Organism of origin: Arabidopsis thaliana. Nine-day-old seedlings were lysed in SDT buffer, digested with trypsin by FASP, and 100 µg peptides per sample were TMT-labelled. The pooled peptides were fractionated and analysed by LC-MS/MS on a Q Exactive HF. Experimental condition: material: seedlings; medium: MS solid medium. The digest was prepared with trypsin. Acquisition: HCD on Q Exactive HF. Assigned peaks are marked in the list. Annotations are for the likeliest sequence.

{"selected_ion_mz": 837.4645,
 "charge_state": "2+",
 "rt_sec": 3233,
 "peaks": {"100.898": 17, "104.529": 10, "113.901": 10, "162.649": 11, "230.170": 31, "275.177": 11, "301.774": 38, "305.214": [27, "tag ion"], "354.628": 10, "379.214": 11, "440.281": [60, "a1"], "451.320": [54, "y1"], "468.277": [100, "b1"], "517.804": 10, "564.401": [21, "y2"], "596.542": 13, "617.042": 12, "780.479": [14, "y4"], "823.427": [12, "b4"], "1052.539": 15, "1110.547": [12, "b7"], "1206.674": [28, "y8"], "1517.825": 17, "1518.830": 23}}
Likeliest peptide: [TMTpro]-YPEEASELK[TMTpro] (98%)
Chemical formula: C63[13C]14H122N12[15N]4O24
Monoisotopic mass: 1672.9169 Da
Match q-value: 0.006
Measured neutral mass: 1672.914 Da